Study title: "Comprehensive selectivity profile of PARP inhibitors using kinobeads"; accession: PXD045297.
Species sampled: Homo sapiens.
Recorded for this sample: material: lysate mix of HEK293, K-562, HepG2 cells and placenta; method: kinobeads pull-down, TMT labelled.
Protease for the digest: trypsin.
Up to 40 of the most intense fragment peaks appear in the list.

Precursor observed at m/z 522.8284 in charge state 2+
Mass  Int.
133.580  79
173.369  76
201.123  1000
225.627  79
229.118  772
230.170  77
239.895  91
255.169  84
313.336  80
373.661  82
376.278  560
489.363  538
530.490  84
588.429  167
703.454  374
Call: [+42.0106]-VSVVELK[+229.1629]
Posterior probability: 90%
Close rivals: nothing close
Elemental formula: C45[13C]4H86N9[15N]O14; Precursor error: -0.7 ppm; Intensity explained: 71%; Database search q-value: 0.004; Source protein: Nuclear pore complex protein Nup160 (NUP160, Q12769); Observed mass: 1043.642 Da
Peak annotations: 201.123: a2, 229.118: b2, 230.170: whole tag, 376.278: y1, 489.363: y2